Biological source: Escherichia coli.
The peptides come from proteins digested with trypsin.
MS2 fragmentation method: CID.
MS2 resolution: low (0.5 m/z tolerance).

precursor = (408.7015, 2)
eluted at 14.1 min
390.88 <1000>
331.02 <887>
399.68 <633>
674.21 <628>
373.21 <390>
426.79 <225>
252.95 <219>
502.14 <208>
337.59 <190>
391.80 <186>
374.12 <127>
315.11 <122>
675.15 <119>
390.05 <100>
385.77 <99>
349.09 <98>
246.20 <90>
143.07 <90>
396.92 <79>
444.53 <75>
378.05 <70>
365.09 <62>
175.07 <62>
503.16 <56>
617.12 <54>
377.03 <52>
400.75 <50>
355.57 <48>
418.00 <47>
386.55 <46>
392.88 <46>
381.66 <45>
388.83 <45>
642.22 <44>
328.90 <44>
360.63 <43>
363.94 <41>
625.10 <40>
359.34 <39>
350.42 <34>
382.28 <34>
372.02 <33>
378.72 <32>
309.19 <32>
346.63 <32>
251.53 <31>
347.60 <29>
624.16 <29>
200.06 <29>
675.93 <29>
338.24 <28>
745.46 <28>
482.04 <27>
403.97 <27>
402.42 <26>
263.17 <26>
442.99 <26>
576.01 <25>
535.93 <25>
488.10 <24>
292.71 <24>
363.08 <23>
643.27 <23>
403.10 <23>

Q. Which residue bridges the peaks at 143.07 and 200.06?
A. The spacing of 56.99 matches glycine (G), whose residue mass is 57.02.

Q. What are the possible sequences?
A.
#1 AAGDQQAR: 99%

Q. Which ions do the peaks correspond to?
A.
  175.07 y1
  246.20 y2
  374.12 y3
  502.14 y4
  674.21 y6
  337.59 y6++
  373.21 y7++
  143.07 b2
  200.06 b3
  315.11 b4
  642.22 b7
  624.16 b7-H2O
  399.68 parent-H2O++
  503.16 y4 13C
  643.27 b7 13C
  675.15 y6 13C

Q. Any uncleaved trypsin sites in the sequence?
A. Zero.

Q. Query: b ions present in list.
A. b2, b3, b4 and b7.